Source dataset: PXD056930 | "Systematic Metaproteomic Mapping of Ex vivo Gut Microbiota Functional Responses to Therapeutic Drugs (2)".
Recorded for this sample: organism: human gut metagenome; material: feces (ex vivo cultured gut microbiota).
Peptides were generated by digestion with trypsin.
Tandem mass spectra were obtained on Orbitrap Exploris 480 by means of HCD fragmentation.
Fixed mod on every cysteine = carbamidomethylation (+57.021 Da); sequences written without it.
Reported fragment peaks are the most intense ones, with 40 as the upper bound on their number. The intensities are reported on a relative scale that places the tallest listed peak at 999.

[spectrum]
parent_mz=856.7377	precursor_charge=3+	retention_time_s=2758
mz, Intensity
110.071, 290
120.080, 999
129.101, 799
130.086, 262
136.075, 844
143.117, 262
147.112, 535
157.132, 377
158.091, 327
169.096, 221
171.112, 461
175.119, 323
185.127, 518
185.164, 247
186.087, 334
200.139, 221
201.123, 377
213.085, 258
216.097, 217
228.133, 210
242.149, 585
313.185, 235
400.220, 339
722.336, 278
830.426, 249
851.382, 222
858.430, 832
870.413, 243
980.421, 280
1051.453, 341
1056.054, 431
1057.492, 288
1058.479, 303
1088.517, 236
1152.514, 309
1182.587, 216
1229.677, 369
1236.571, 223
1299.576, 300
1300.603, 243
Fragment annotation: 147.112: y1+ | 722.336: y6+ | 851.382: y7+ | 980.421: y8+ | 1051.453: y9+ | 1152.514: y10+ | 1299.576: y11+ | 171.112: b2+ | 242.149: b3+ | 313.185: b4+ | 400.220: b5+ | 129.101: y1-H2O+ | 130.086: y1-NH3+ | 143.117: a2+ | 216.097: internal GSA | 120.080: imm F
Proposed peptides:
#1 GLAASPGSACGQIVFTAEEAEEM[Oxidation]VK 0.99
Mods: oxidation on M23
Calculated monoisotopic mass: 2567.1884 Da
Precursor error: +1.1 ppm
Matched intensity: 44%
Backbone bonds with an ion: 11 of 24
Residues whose order the peaks leave open: G1-L2, P6-V14, A20-V24